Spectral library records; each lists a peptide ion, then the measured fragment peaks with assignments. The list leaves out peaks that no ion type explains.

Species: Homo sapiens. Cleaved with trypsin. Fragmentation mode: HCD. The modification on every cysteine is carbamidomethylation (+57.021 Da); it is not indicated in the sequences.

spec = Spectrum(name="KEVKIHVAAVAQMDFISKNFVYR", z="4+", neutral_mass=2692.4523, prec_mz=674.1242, masses=np.array([110.072, 120.082, 143.119, 171.114, 175.120, 200.104, 216.136, 240.136, 242.151, 338.183, 357.216, 359.718, 368.231, 409.254, 417.766, 453.284, 457.250, 478.317, 480.289, 488.803, 513.795, 529.826, 538.339, 573.857, 580.387, 584.323, 587.329, 629.372, 637.888, 644.840, 669.870, 670.119, 670.369, 698.365, 710.365, 735.454, 752.406, 760.923, 761.423, 765.882, 766.382, 774.395, 809.908, 826.458, 834.462, 859.447, 894.963, 913.496, 930.484, 980.013, 980.520, 1026.581, 1173.653, 1288.681, 1419.718, 1420.721]), heights=np.array([15, 37, 11, 15, 22, 14, 12, 16, 18, 11, 10, 18, 23, 20, 39, 26, 21, 10, 15, 42, 11, 10, 34, 31, 10, 18, 33, 10, 24, 14, 22, 46, 26, 46, 22, 10, 11, 27, 34, 16, 20, 18, 59, 22, 10, 27, 37, 100, 60, 13, 22, 27, 18, 19, 14, 14]), annotation=["Imm-H", "Imm-F", "internal-VA-CO", "internal-VA", "y1", "internal-AQ", "internal-SK", "b2-H2O", "internal-VAA", "y2", "b3", "b6-NH3^2+", "b6^2+", "b7-NH3^2+", "b7^2+", "b8^2+", "y7^2+", "internal-VKIH", "b9-NH3^2+", "b9^2+", "y8^2+", "b10-NH3^2+", "b10^2+", "b11^2+", "b5-H2O", "y4", "y9^2+", "b12-NH3^2+", "b12^2+", "y10^2+", "precursor-NH3^4+", "precursor-NH3^4+ 13C", "precursor-NH3^4+ 13C2", "y5", "y11^2+", "b6", "b14-NH3^2+", "b14^2+", "b14^2+ 13C", "y12-NH3^2+", "y12-NH3^2+ 13C", "y12^2+", "y13^2+", "y6", "b15^2+", "y14^2+", "y15^2+", "y7", "y16^2+", "y17^2+", "y17^2+ 13C", "y8", "y9", "y10", "y11", "y11 13C"])
Estimated confidence: confident

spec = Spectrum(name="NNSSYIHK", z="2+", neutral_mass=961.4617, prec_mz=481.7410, masses=np.array([110.072, 129.103, 130.087, 136.077, 147.114, 211.084, 212.068, 223.109, 229.095, 251.105, 251.152, 266.163, 284.174, 298.117, 299.100, 316.128, 320.126, 338.137, 358.693, 379.249, 397.258, 414.215, 501.249, 560.328, 629.349, 647.356, 716.378, 734.388, 831.409, 848.432]), heights=np.array([60, 36, 25, 39, 35, 8, 93, 8, 60, 7, 35, 100, 77, 9, 19, 7, 15, 8, 7, 10, 24, 20, 19, 30, 12, 65, 18, 93, 9, 10]), annotation=["Imm-H", "y1-H2O", "y1-NH3", "Imm-Y", "y1", "b2-H2O", "b2-NH3", "internal-SY-CO", "b2", "internal-SY", "internal-IH", "y2-H2O", "y2", "b3-H2O", "b3-NH3", "b3", "internal-SSY-H2O", "internal-SSY", "y6-H2O^2+", "y3-H2O", "y3", "internal-YIH", "internal-SYIH", "y4", "y5-H2O", "y5", "y6-H2O", "y6", "y7-NH3", "y7"])
Estimated confidence: confident